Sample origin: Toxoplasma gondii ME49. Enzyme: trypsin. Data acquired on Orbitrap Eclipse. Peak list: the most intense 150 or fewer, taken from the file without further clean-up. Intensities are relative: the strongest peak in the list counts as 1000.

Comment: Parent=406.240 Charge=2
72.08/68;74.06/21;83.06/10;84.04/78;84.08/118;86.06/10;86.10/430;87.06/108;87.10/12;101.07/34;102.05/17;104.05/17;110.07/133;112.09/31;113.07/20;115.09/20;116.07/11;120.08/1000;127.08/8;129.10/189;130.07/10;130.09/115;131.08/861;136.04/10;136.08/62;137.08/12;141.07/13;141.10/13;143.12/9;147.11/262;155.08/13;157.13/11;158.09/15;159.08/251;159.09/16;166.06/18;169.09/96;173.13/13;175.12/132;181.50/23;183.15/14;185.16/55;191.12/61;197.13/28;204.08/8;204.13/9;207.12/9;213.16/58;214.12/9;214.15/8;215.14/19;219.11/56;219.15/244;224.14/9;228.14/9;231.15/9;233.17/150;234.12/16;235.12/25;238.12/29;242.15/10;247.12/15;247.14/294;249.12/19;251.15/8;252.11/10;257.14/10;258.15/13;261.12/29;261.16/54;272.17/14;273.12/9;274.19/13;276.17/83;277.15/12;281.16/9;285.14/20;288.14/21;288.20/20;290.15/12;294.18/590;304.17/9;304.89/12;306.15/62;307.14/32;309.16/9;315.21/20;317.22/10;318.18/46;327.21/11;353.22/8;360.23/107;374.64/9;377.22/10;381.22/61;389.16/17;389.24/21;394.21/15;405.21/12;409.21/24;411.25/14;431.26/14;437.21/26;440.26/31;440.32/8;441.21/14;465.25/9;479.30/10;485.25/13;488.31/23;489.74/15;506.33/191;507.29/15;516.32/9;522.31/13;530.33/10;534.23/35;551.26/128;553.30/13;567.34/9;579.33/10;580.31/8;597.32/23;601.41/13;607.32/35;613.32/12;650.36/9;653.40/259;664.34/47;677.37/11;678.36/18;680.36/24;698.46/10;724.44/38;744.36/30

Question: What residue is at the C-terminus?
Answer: Lysine, symbol K.

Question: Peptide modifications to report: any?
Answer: No modifications to list.

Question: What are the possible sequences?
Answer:
* SAFVIFK	very likely

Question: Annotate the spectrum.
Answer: 72.08 immonium V; 84.08 immonium K-NH3; 86.10 immonium L/I; 87.10 immonium L/I isotope; 120.08 immonium F; 129.10 y(1)-H2O; 130.09 y(1)-NH3; 131.08 a(2); 141.07 b(2)-H2O; 147.11 y(1); 159.08 b(2); 185.16 int(VI-CO); 191.12 int(AF-CO); 213.16 int(VI); 219.11 int(AF); 219.15 int(FV-CO); 233.17 int(IF-CO); 247.14 int(FV); 261.16 int(IF); 276.17 y(2)-H2O; 277.15 y(2)-NH3; 288.14 b(3)-H2O; 294.18 y(2); 306.15 b(3); 318.18 int(AFV); 327.21 y(5)²⁺; 360.23 int(FVI); 431.26 int(AFVI); 506.33 y(4); 653.40 y(5); 724.44 y(6)

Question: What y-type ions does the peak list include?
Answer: y1, y2, y4, y5 and y6.

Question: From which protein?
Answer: RNA recognition motif-containing protein (TGME49_218600, S8G8S2), residues 205 to 211.

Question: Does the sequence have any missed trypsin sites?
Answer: The peptide contains none.